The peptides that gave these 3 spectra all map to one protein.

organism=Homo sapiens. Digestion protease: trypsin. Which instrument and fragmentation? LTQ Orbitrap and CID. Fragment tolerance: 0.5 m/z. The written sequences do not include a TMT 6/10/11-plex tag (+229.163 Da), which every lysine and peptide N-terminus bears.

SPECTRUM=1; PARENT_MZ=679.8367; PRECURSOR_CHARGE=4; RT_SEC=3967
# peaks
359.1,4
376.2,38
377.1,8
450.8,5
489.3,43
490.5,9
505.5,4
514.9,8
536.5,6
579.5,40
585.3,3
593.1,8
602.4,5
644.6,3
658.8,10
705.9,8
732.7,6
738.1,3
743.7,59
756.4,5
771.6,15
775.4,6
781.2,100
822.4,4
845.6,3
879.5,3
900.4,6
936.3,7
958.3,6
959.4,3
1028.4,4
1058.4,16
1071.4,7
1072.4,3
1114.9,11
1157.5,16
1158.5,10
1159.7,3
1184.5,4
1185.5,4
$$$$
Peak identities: [(359.1, "b1"), (376.2, "y1"), (377.1, "y1+i"), (489.3, "y2"), (490.5, "y2+i"), (579.5, "b8^2"), (585.3, "b3"), (602.4, "y3"), (658.8, "y9-18^2"), (756.4, "b11^2"), (771.6, "y11-18^2"), (879.5, "b13^2"), (900.4, "b6"), (1028.4, "b7"), (1058.4, "b16^2"), (1114.9, "b17^2"), (1157.5, "b8"), (1158.5, "b8+i")]
Top hit: EPEGEEQEPQEMDIDEILK, 99%

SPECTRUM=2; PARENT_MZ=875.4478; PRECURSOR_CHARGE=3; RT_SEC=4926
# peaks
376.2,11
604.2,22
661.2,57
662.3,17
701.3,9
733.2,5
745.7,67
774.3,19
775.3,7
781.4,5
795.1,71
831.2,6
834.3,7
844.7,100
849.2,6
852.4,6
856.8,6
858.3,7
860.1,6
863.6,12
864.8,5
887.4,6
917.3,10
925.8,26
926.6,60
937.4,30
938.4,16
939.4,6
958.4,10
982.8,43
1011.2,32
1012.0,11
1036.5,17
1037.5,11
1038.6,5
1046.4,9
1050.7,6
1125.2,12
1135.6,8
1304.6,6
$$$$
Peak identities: [(376.2, "y3"), (604.2, "y5"), (661.2, "y6"), (662.3, "y6+i"), (701.3, "b4"), (745.7, "b11^2"), (774.3, "y7"), (775.3, "y7+i"), (781.4, "y14-18^2"), (795.1, "b12^2"), (844.7, "b13^2"), (887.4, "b5"), (925.8, "b14^2"), (937.4, "y8"), (938.4, "y8+i"), (958.4, "b6"), (982.8, "b15^2"), (1011.2, "b16^2"), (1036.5, "y9"), (1037.5, "y9+i"), (1125.2, "b18^2"), (1135.6, "y10"), (1304.6, "b9")]
Top hit: EIQTWASQMNAVVYLGDINSR, 99%

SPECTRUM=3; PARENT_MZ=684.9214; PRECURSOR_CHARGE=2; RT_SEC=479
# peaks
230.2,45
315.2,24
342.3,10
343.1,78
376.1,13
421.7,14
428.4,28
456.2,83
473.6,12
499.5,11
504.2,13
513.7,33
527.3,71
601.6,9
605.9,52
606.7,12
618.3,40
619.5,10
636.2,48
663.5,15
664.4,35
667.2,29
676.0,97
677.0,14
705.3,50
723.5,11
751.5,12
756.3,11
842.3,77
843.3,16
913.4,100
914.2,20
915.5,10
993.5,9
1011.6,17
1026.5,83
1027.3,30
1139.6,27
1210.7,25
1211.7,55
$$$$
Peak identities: [(315.2, "a1"), (343.1, "b1"), (376.1, "y1 or b5^2"), (421.7, "y5^2"), (456.2, "b2"), (504.2, "y2"), (513.7, "y7^2"), (527.3, "b3"), (618.3, "y3"), (619.5, "y3+i"), (664.4, "b4"), (676.0, "parent-18^2"), (705.3, "y4"), (751.5, "b5"), (842.3, "y5"), (843.3, "y5+i"), (913.4, "y6"), (914.2, "y6+i"), (993.5, "b7"), (1026.5, "y7"), (1027.3, "y7+i")]
Top hit: IIAHSNQK, 99%

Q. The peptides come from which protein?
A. Chromodomain-helicase-DNA-binding protein 1 (CHD1, O14646).